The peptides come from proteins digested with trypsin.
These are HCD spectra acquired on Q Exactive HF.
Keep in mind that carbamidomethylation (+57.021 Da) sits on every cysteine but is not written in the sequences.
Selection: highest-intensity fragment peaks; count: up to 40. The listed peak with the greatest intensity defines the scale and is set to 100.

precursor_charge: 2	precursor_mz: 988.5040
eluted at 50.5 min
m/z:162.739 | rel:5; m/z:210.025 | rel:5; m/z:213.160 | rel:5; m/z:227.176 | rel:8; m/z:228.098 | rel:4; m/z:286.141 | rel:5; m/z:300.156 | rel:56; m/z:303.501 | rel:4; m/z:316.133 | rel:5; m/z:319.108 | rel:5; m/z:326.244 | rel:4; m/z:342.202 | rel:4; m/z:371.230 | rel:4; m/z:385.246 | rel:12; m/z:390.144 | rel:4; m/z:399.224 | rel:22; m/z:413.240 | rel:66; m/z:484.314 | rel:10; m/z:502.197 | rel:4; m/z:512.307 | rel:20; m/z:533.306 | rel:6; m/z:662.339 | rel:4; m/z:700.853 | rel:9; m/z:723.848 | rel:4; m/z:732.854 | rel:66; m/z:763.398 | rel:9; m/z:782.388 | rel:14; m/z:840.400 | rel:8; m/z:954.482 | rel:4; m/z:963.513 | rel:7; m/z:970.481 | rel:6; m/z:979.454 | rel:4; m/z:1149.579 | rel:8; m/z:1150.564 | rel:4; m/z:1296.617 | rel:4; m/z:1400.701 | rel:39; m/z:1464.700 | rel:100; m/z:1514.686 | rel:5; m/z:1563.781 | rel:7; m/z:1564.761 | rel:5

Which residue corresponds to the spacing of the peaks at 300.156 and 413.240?
Measured gap 113.084 versus residue mass 113.084: a match to leucine or isoleucine (L/I).

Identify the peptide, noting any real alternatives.
* ADILVPAM[+15.9949]GESITEGTISR | very strong

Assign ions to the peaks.
533.306 (y5), 662.339 (y6), 763.398 (y7), 963.513 (y9), 1149.579 (y11), 1296.617 (y12), 1464.700 (y14), 732.854 (y14^2), 1563.781 (y15), 782.388 (y15^2), 300.156 (b3), 413.240 (b4), 512.307 (b5), 1400.701 (y14-CH4SO), 700.853 (y14-CH4SO^2), 723.848 (y14-H2O^2), 385.246 (a4), 484.314 (a5), 213.160 (int(LV)), 227.176 (int(IL)), 316.133 (int(PAM[+15.9949])), 326.244 (int(ILV)), 342.202 (int(DIL)), 502.197 (int(PAM[+15.9949]GE))

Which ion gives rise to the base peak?
What appears at m/z 1464.700 is y14, namely the last 14 residues (PAMGESITEGTISR), charge 1+.

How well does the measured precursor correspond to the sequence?
The calculated value is m/z 988.5039, and the resulting error is +0.1 ppm.